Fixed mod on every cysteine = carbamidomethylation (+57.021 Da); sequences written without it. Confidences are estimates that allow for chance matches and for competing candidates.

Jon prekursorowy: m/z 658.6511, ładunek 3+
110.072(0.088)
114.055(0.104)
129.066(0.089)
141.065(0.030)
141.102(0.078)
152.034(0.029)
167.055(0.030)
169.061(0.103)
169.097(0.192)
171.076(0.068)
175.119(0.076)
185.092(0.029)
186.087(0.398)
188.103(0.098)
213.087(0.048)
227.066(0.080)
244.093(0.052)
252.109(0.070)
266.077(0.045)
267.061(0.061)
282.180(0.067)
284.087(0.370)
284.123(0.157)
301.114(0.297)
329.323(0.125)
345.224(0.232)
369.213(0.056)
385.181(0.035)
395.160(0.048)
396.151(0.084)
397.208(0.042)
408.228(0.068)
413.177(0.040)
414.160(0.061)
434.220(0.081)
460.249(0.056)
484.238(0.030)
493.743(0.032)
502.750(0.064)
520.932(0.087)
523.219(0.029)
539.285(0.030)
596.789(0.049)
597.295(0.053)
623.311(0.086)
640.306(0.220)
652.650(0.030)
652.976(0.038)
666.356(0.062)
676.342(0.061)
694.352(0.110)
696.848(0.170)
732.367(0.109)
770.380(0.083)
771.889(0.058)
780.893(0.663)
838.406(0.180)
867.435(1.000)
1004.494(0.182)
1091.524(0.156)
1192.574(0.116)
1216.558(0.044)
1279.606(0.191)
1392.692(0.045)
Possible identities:
1. [+42.0106]-AGQDPALSTSHPFYDVAR (near certain, 99%)
Molecular formula: C87H128N24O29; Source protein: Rho GTPase-activating protein 8 (ARHGAP8, P85298); Measured neutral mass: 1972.931 Da; Residues the ladder does not order: V16-A17
Peak identities:
175.119: y1
345.224: y3
460.249: y4
623.311: y5
770.380: y6
867.435: y7
434.220: y7(2+)
1004.494: y8
502.750: y8(2+)
1091.524: y9
1192.574: y10
596.789: y10(2+)
1279.606: y11
640.306: y11(2+)
1392.692: y12
696.848: y12(2+)
732.367: y13(2+)
780.893: y14(2+)
838.406: y15(2+)
114.055: b1
171.076: b2
414.160: b4
493.743: y8-H2O(2+)
771.889: y14-H2O(2+)
396.151: b4-H2O
652.650: parent-H2O(3+)
652.976: parent-NH3(3+)
141.102: int. PA-CO
169.097: int. PA
185.092: int. DP-CO
186.087: int. GQ
213.087: int. DP
244.093: int. QD
282.180: int. PAL
284.123: int. DPA
301.114: int. GQD
369.213: int. PALS
397.208: int. DPAL
413.177: int. STSH
523.219: int. PFYD
110.072: immonium H
597.295: y10(2+) M+1

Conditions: Organism(s): Homo sapiens. The digest was prepared with trypsin. Frag. method: HCD.